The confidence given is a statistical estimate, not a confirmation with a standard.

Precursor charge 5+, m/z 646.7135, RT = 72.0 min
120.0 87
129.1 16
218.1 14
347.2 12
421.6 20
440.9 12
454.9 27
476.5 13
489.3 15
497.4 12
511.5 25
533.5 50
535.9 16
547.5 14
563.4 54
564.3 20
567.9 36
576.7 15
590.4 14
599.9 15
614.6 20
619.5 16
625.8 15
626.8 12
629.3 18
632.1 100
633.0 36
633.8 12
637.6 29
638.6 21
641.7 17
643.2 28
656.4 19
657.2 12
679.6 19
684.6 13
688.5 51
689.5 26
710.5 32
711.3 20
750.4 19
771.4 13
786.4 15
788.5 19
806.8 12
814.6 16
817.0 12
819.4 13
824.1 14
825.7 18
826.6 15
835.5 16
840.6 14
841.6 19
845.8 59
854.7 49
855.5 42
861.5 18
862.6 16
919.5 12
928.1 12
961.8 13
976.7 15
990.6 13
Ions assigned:
218.1 y2
347.2 y3
563.4 y5
710.5 y6
854.7 y16++
928.1 y17++
771.4 b6
454.9 b7++
511.5 b8++
567.9 b9++
632.1 b10++
688.5 b11++
961.8 b16++
129.1 y1-H2O
120.0 F immonium
564.3 y5 isotope
Interpretation: YM(ox)HDAHHLLQLFGSVRPVEDGTFSEEAK
Certainty: 0.99
Other contenders: none in contention
Mods: oxidation on M2 | Formula: C143H213N39O45S | Monoisotopic mass: 3228.5298 Da | Error: +0.4 ppm | Intensity explained: 38% | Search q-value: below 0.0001 | Source protein: Proteophosphoglycan ppg4, related (TGME49_224540, S8F0G0) | Residues: 3167-3194 | Observed mass: 3228.531 Da

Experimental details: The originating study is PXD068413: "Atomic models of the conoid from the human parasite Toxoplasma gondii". Sample from Toxoplasma gondii. Peptides were generated by digestion with trypsin. Spectra from Orbitrap Eclipse. Fragment tolerance: 0.5 m/z.